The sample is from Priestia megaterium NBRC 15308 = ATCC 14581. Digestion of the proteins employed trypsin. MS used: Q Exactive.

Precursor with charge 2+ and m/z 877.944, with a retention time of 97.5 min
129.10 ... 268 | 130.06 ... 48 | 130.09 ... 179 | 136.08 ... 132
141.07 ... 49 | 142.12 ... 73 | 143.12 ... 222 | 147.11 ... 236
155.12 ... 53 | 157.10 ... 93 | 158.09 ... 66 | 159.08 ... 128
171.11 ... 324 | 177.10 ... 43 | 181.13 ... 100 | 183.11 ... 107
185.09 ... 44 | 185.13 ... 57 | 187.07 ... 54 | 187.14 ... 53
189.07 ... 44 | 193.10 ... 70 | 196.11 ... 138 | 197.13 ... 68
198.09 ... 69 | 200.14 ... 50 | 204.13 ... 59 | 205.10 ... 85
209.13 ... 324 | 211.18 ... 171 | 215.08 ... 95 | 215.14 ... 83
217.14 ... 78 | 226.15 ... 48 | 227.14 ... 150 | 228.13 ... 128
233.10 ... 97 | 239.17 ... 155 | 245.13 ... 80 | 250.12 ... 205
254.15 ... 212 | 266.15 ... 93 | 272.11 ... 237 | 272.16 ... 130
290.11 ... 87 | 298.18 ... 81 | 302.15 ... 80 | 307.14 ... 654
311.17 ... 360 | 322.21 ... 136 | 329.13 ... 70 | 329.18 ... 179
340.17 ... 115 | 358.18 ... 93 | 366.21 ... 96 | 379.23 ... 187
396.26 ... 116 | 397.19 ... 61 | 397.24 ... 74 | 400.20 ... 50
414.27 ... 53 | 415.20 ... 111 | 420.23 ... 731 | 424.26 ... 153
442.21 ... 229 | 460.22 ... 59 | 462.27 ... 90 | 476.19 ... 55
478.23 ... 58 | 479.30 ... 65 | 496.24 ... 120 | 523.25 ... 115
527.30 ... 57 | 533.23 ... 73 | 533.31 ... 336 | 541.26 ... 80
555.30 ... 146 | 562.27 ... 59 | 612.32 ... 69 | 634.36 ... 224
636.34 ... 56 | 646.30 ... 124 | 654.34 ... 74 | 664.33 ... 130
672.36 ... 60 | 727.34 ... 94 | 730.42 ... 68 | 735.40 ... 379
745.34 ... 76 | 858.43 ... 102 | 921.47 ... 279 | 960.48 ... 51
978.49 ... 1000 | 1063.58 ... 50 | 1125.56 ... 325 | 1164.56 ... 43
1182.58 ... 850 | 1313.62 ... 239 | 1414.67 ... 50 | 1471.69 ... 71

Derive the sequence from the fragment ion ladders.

The precursor at m/z 877.944 with charge 2+ has a neutral mass of 1753.873 Da.

y ladder as read from the C-terminus, with water plus a proton (19.018) as the base:
y1 147.11: +128.09 = K
y2 250.12: +103.01 = C
y3 307.14: +57.02 = G
y4 420.23: +113.09 = L/I
y5 533.31: +113.08 = L/I
y6 634.36: +101.05 = T
y7 735.40: +101.04 = T
y ion 921.47: +186.07 = possibly W, or A + D, or E + G (order not shown)
y ion 978.49: +57.02 = G
y ion 1125.56: +147.07 = F
y ion 1182.58: +57.02 = G
y ion 1313.62: +131.04 = M
y ion 1414.67: +101.05 = T
y ion 1471.69: +57.02 = G
MH+ exceeds the last y ion by 283.19, corresponding to a stretch that the mass alone does not identify

Sequence with mass gaps: <283.19>GTMGFG<186.07>TTLLGCK. I and L are not distinguished.

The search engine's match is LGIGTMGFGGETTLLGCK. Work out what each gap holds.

LGI accounts for the 283.19 gap (calc. 283.190).
GE accounts for the 186.07 gap (calc. 186.064).
The whole peptide comes to 1753.874 Da, against 1753.873 measured.

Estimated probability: 0.99
Annotated peaks:
129.10,y1-18
130.09,y1-17
141.07,internal GT-18
143.12,a2
147.11,y1
159.08,internal GT
171.11,b2
177.10,internal GF-28
187.07,internal GE
187.14,internal TL-28
189.07,internal MG
197.13,internal TL-18
205.10,internal GF
215.14,internal TL
228.13,internal GIG
233.10,y2-17
250.12,y2
254.15,internal IGT-18
272.16,internal IGT
290.11,y3-17
307.14,y3
329.18,internal GIGT
420.23,y4
424.26,b5-18
533.31,y5
555.30,b6-18
612.32,b7-18
634.36,y6
727.34,y15-18^2+
735.40,y7
921.47,y9
960.48,y10-18
978.49,y10
1125.56,y11
1182.58,y12
1313.62,y13
1414.67,y14
1471.69,y15